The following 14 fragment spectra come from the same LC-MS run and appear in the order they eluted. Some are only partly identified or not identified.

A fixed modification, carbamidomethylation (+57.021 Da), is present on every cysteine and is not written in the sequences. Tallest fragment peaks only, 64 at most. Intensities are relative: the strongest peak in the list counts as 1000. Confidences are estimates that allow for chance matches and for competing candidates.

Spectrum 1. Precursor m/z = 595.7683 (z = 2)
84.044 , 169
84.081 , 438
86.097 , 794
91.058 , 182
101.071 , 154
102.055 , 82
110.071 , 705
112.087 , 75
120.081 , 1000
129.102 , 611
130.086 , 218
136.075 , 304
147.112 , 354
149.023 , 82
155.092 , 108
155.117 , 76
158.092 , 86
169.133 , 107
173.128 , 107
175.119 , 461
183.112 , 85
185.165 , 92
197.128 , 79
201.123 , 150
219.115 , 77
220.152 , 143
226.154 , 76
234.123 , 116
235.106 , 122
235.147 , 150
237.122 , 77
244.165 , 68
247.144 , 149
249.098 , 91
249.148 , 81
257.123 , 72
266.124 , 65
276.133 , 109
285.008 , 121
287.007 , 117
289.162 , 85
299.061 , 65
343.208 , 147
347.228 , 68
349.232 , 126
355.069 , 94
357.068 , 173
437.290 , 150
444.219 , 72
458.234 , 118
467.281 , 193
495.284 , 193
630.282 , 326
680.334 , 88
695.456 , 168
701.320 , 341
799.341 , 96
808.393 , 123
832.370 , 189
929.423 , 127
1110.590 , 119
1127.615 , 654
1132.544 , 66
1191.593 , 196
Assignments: E-18 immonium 84.044; K-17 immonium 84.081; E immonium 102.055; F immonium 120.081; y1-18 129.102; y1-17 130.086; y1 147.112; a2 234.123; y7 832.370; y8 929.423
Sequence: NFPPETDNEK [0.90]
Formula: C51H75N13O20
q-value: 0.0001
Observed mass: 1189.522 Da

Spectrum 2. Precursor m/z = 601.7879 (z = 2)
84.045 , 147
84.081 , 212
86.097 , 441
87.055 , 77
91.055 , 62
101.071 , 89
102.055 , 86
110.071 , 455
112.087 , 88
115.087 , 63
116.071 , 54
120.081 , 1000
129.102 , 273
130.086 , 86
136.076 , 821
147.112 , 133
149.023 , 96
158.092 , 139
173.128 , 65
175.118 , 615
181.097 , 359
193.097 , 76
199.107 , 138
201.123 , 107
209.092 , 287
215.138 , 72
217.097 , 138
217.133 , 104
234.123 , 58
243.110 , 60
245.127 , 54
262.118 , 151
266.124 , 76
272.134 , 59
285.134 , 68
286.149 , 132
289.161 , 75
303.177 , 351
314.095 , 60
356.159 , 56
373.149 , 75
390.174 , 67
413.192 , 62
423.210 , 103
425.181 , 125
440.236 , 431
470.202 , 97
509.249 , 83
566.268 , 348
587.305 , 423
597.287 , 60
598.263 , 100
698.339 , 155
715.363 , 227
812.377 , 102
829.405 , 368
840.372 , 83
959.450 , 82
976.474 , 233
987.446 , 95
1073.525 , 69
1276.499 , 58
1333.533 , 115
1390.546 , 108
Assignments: E-18 immonium 84.045; N immonium 87.055; Q immonium 101.071; a1 102.055; H immonium 110.071; R-17 immonium 112.087; F immonium 120.081; y1-17 158.092; y1 175.118; a2 199.107; b2-18 209.092; internal PF-28 217.133; internal FN-28 234.123; internal NQ 243.110; internal PF 245.127; internal FN 262.118; internal HQ 266.124; internal FH 285.134; y2-17 286.149; y2 303.177; b3-18 356.159; internal FNQ 390.174; internal QFH 413.192; y3-17 423.210; y3 440.236; b4-18 470.202; y4 587.305; b5-18 598.263; y5-17 698.339; y5 715.363; y6-17 812.377; y6 829.405; y7-17 959.450; y7 976.474; y8 1073.525
Sequence: EPFNQFHQR [0.99]
Formula: C54H75N17O15
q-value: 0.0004
Observed mass: 1201.561 Da

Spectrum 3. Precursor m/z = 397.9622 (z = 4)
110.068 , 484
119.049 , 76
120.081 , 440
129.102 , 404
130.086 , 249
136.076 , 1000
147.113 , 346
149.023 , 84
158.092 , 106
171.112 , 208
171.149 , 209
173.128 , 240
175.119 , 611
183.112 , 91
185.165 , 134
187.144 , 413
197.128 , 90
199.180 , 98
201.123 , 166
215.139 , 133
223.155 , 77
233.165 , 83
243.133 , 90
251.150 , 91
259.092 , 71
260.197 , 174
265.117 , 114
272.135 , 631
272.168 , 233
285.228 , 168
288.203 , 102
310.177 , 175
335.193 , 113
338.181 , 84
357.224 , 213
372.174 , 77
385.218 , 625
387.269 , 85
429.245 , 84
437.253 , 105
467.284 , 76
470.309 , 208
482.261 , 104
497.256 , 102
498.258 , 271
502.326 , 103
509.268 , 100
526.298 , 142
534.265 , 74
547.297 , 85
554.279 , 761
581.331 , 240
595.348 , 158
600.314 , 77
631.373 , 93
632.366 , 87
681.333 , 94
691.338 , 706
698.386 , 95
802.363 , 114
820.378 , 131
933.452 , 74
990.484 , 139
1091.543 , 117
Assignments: y1-17 158.092; y1 175.119; b2 272.135; a3 357.224; b3 385.218; y5 497.256; y6 554.279; y7 691.338; y8-18 802.363; y8 820.378; y10 990.484
Sequence: RDLLTGLEHGGGAHR [0.99]
Formula: C66H109N25O21
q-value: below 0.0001
Observed mass: 1587.820 Da

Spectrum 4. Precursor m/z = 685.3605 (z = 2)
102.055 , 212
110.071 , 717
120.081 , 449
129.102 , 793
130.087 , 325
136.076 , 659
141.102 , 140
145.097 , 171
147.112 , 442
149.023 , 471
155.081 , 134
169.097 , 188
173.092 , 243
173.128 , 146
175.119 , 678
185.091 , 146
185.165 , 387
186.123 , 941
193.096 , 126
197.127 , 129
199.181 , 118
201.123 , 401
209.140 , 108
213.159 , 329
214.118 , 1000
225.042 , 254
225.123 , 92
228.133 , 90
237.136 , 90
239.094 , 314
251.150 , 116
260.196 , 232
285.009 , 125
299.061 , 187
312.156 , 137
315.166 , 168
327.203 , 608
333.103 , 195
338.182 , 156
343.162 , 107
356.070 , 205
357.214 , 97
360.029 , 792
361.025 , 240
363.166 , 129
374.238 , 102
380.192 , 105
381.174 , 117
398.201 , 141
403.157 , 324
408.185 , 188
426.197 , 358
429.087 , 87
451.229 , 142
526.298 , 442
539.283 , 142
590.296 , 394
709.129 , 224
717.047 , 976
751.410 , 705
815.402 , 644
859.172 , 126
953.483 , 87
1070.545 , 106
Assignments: E immonium 102.055; y1-18 129.102; y1-17 130.087; y1 147.112; a2 186.123; y2-17 201.123; b2 214.118; b3 327.203; y6-64 526.298; y6 590.296; y9-64 751.410; y9 815.402
Sequence: NVIVEPGAPAM[Oxidation]GAK [0.90]
Formula: C59H100N16O19S
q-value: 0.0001
Observed mass: 1368.706 Da

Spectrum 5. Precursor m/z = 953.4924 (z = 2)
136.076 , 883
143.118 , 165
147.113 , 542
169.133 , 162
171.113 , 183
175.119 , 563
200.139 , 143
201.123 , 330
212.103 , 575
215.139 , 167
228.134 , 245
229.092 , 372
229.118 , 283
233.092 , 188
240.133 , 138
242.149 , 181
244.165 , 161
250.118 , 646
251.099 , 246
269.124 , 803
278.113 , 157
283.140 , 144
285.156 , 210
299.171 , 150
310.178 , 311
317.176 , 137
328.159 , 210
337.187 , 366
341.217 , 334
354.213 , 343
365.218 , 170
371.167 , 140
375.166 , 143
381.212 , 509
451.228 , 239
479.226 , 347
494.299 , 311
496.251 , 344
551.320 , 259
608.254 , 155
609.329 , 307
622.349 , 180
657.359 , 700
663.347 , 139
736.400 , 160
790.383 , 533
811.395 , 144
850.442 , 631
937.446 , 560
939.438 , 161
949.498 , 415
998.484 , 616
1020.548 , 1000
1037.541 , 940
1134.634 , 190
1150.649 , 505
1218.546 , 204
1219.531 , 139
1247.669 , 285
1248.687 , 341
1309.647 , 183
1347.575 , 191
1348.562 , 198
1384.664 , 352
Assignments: Y immonium 136.076; y1 147.113; internal AGI 242.149; a2 250.118; internal PNG 269.124; b2 278.113; internal NGI 285.156; internal NIA 299.171; y2 310.178; internal INI 341.217; b3 375.166; y3 381.212; y4 494.299; internal PNGIN 496.251; y5 551.320; y6 622.349; y7 736.400; y8 850.442; y10 1020.548; y12 1247.669
Sequence: NYPNGINIAVNNAGIAYK [0.99]
Formula: C85H132N24O26
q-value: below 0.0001
Observed mass: 1904.970 Da
Likely interfering peptide: NNVANTSYPHNNILTTGIFGGGASGATGR, charge 3, m/z 954.47; its peaks: y1 175.119; b2 229.092; b3 328.159; y10 790.383; y11 937.446; y15 1309.647

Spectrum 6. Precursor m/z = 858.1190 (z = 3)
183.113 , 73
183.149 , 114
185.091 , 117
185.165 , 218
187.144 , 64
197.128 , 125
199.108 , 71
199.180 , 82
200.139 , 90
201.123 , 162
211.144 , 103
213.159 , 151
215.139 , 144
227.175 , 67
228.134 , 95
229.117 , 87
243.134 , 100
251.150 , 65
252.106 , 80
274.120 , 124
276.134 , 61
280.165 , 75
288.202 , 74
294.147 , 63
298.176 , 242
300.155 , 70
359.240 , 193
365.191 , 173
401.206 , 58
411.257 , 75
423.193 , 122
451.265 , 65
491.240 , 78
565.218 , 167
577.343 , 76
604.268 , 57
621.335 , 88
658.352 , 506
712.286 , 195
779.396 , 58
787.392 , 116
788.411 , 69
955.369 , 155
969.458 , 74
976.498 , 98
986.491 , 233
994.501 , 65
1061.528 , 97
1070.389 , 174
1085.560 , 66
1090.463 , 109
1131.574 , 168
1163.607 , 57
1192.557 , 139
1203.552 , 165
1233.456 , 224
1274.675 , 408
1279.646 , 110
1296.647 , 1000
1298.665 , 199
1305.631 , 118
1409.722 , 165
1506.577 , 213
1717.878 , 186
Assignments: y2 288.202; b3 300.155; y3 359.240; internal LNH 365.191; internal SAEL 401.206; y6 658.352; y7 787.392; y9-17 969.458; y9 986.491; y10 1085.560; b11 1163.607; y12 1296.647; y13 1409.722
Sequence: AVESAELVLNHLPNVQAEPSDAIR [0.90]
Formula: C111H182N32O38
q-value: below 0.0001
Observed mass: 2571.335 Da

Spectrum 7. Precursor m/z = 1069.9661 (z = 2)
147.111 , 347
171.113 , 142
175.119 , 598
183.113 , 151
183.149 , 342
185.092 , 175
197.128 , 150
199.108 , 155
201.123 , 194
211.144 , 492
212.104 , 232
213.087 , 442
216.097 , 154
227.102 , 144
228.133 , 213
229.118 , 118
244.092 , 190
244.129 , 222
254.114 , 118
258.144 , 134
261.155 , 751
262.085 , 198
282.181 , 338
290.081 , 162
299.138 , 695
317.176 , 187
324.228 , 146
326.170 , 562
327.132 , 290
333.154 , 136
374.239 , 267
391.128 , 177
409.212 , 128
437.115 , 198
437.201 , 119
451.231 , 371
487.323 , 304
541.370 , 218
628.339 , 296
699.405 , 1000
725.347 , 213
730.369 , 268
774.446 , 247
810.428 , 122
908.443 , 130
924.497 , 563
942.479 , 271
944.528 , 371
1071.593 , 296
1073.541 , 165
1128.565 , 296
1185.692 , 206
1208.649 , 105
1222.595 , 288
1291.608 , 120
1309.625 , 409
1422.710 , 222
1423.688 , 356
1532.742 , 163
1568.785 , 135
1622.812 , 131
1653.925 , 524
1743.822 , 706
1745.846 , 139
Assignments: y1 147.111; y2-17 244.129; y2 261.155; a2 299.138; internal PDL 326.170; b2 327.132; y3 374.239; internal TCE 391.128; internal CEM[Oxidation] 437.115; y4 487.323; y6 699.405; y7-18 810.428; y8 942.479; y9 1128.565
Sequence: YYTCEM[Oxidation]FWNEPDLINK [0.99]
Formula: C97H135N21O30S2
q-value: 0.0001
Observed mass: 2137.918 Da

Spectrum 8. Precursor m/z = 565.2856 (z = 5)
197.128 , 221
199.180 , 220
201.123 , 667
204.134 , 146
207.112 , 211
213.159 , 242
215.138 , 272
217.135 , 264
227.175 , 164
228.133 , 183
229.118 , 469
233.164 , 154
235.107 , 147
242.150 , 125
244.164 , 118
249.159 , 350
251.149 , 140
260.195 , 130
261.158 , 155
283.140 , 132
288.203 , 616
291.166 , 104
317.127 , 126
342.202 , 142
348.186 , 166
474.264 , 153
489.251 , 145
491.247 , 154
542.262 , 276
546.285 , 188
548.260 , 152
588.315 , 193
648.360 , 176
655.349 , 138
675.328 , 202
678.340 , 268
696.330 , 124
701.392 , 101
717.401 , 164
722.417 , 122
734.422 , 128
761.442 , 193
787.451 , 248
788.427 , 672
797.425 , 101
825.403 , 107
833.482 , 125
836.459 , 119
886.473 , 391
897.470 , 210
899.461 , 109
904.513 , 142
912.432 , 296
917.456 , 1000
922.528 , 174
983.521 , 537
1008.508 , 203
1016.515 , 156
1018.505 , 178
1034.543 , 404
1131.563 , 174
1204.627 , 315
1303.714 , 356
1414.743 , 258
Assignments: y2 204.134; a2 249.159; y3 291.166; y4 348.186; b4 491.247; y6 542.262; y7 655.349; b12^2 696.330; y9 897.470; y10-18 1016.515; y10 1034.543; y12 1204.627; y13 1303.714; y14-17 1414.743
Sequence: LYVDHAESSFELQVGLHELLGHGSGK [0.90]
Formula: C126H192N34O40
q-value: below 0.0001
Observed mass: 2821.392 Da

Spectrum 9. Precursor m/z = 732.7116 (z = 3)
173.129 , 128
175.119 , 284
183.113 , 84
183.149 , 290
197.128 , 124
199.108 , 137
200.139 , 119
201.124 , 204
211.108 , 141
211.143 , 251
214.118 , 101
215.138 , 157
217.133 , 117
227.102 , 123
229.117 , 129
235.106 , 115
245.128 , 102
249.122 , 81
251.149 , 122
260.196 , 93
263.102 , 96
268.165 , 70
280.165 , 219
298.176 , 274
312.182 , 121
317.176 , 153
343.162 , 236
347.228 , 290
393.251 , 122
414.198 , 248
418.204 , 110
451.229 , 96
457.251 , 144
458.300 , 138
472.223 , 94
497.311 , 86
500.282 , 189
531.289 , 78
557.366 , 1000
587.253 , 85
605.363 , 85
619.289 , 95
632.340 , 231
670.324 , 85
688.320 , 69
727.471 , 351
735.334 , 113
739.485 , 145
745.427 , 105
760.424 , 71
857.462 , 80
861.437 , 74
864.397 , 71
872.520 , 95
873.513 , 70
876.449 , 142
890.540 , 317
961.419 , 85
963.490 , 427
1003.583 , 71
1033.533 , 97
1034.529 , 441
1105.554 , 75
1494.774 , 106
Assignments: a2 217.133; b2 245.128; y2 260.196; internal GIP 268.165; internal PIS-18 280.165; internal PIS 298.176; internal NID 343.162; y3 347.228; internal PM[Oxidation]NI 472.223; y5 557.366; internal PM[Oxidation]NID 587.253; b5 619.289; b6-64 670.324; y7 727.471; b12^2 735.334; y8-18 872.520; y8-17 873.513; y8 890.540
Sequence: FPM[Oxidation]NIDKDSELYGIPISIK [0.90]
Formula: C100H158N22O31S
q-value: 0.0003
Observed mass: 2195.113 Da

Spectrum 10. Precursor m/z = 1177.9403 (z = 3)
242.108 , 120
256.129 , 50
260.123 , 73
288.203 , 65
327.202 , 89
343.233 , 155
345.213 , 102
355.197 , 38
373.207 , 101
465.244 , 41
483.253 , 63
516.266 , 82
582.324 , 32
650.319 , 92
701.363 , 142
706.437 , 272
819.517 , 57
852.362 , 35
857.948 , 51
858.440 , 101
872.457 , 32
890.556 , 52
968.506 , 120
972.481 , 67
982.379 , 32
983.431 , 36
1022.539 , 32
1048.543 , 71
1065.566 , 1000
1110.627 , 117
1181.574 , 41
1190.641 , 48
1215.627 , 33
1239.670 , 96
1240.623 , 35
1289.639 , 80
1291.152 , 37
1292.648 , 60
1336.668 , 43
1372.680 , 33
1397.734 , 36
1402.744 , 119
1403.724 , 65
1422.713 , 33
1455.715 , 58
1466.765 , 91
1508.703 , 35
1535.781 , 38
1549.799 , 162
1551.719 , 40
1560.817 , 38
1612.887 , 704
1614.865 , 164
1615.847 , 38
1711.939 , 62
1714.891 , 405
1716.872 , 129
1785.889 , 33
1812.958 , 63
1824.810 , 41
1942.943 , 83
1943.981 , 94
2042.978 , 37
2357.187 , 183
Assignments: b3 327.202; b5-18 483.253; b6-18 582.324; y6 701.363; y17^2 857.948; y9 968.506; y20^2 972.481; y10-17 1048.543; y10 1065.566; y12 1289.639; y27^2 1336.668; y13 1402.744; y29^2 1466.765; y15 1560.817; y17 1714.891; y34^2 1716.872; y18 1785.889; y20 1943.981
Sequence: VVQSSVFLNEDSAIVSAAPGSALSHPPGLPVNESR [0.90]
Formula: C154H247N43O52
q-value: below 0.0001
Observed mass: 3530.799 Da

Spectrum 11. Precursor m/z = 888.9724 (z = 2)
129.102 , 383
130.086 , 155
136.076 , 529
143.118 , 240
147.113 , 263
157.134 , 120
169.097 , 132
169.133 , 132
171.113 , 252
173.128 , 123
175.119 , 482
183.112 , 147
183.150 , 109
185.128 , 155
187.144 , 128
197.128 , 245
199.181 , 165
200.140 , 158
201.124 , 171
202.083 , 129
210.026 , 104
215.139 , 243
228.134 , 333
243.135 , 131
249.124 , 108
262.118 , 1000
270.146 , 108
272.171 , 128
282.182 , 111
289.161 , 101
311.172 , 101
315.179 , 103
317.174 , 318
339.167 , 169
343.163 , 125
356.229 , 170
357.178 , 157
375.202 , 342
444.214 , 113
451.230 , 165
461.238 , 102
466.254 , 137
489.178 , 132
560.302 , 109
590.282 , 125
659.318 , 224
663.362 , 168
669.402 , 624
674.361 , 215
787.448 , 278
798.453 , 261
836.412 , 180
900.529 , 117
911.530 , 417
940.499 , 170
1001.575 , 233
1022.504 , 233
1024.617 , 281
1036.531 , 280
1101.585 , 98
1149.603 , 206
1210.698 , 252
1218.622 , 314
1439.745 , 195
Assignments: y1-18 129.102; y1-17 130.086; y1 147.113; b2 262.118; internal IAP 282.182; internal EVQ-18 339.167; internal EVQ 357.178; b3 375.202; y4-17 444.214; y4 461.238; y5 560.302; internal PVWFE 659.318; y7 836.412; y8 1022.504; y10 1218.622
Sequence: FNLIAPVWFEVQGEK [0.99]
Formula: C86H125N19O22
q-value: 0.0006
Observed mass: 1775.930 Da

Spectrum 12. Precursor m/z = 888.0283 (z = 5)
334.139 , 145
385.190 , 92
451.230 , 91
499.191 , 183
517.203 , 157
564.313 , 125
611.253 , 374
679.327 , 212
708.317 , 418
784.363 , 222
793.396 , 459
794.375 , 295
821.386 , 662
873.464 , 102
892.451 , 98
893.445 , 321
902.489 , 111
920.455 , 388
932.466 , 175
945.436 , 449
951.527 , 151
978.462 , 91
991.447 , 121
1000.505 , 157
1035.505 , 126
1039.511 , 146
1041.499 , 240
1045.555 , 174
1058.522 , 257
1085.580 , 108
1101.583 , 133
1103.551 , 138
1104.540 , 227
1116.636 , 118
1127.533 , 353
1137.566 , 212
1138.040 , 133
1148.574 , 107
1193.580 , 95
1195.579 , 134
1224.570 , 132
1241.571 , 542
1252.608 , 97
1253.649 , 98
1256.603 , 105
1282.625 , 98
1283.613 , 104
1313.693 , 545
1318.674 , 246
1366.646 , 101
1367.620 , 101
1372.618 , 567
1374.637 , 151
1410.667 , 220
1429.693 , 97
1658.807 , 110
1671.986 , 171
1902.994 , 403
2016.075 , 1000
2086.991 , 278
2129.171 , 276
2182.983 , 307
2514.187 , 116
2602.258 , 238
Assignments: b6 611.253; b7 708.317; a8 793.396; b8 821.386; b9 920.455; y8 945.436; y25^3 978.462; y18-18^2 1035.505; y9-17 1041.499; y9 1058.522; y19^2 1137.566; b11 1148.574; b32^3 1193.580; y10 1195.579; y21-18^2 1256.603; y11 1282.625; y23^2 1366.646; y12 1410.667
Sequence: SQHGSNPLVLDQNLSNMAQQWADHLLQQSHLSNSGYVYR [0.90]
Formula: C191H291N59O62S
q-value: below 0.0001
Observed mass: 4435.105 Da

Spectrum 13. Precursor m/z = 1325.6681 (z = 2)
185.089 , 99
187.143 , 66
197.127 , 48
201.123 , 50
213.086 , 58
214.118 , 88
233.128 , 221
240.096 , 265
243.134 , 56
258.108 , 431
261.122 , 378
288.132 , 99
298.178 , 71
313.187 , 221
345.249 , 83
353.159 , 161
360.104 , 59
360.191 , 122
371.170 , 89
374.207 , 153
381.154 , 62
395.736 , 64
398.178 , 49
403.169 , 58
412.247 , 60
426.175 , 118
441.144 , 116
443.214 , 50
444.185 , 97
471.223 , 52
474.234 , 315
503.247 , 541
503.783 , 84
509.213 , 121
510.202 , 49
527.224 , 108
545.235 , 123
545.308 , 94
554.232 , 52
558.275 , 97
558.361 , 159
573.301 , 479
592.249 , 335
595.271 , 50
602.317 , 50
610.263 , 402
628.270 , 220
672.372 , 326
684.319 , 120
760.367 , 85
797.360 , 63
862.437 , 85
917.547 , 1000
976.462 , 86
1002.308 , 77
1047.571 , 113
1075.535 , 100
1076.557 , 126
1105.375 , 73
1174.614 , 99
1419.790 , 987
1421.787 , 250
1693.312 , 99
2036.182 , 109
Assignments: b2-18 240.096; b2 258.108; internal VNV 313.187; y3 345.249; internal EDD 360.104; internal PYV 360.191; internal IPY 374.207; b3-18 426.175; b3 444.185; internal PYVN 474.234; internal PYLE 503.247; b4-18 527.224; b4 545.235; y5 558.361; internal PYVNV 573.301; b5-18 628.270; internal PYVNVV 672.372; y8 917.547; y12 1419.790
Sequence: EQWTTIEDDIPYLEPYVNVVVK [0.90]
Formula: C123H184N26O39
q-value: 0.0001
Observed mass: 2649.322 Da

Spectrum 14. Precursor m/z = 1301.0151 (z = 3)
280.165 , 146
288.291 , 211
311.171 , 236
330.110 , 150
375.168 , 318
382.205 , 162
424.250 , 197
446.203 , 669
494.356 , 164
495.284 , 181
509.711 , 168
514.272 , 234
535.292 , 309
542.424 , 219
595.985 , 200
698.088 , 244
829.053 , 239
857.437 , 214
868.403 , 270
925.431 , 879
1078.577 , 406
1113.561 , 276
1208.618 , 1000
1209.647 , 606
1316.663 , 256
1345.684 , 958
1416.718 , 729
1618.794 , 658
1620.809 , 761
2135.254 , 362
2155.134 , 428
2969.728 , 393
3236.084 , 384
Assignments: b3-64 311.171; b3 375.168; b4-64 382.205; internal PVNL 424.250; b4 446.203; y17-18^2 857.437; y8 868.403; y9 925.431; y12 1208.618; y13 1345.684; y14 1416.718; y16 1618.794; y21 2155.134
Sequence: M[Oxidation]LNALGLQSTLITDGTTPVNLLTTAHGLIGSVFEGSSR [0.60]
Observed mass: 3900.023 Da

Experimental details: organism=Schistosoma mansoni. The sample: material: male head; time: adult, 45 days after mouse infection; sex: male. Protease: trypsin.